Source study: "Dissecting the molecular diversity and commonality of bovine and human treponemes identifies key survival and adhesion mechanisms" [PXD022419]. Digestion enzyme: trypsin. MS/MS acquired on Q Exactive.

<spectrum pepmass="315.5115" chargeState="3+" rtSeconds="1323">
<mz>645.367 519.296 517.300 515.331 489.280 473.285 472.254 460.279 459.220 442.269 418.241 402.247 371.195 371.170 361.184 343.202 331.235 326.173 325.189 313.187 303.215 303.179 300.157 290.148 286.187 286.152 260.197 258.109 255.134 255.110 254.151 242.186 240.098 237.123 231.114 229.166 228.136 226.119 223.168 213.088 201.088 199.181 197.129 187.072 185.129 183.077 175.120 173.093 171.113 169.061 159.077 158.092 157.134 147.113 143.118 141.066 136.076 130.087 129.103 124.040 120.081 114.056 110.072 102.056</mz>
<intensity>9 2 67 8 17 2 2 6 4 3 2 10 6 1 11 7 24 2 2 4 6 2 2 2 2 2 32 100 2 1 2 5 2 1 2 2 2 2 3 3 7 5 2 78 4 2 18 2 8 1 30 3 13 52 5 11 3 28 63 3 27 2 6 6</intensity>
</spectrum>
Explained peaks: 147.11 (y1+), 303.22 (y2+), 418.24 (y3+), 489.28 (y4+), 645.37 (y6+), 187.07 (b2+), 300.16 (b3+), 129.10 (y1-H2O+), 130.09 (y1-NH3+), 286.19 (y2-NH3+), 472.25 (y4-NH3+), 169.06 (b2-H2O+), 159.08 (a2+), 228.14 (internal-GVA)
Peptide: DALGVADRK, almost certain, 99%
Formula: C39H69N13O14; Precursor mass error: +4.2 ppm; Matched intensity: 40%; Backbone bonds with an ion: 6 of 8; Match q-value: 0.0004; Protein: Small ribosomal subunit protein uS12 (rpsL, A0AAE6ISP4); Neutral mass: 943.513 Da; Residues whose order the peaks leave open: D1-A2, G4-V5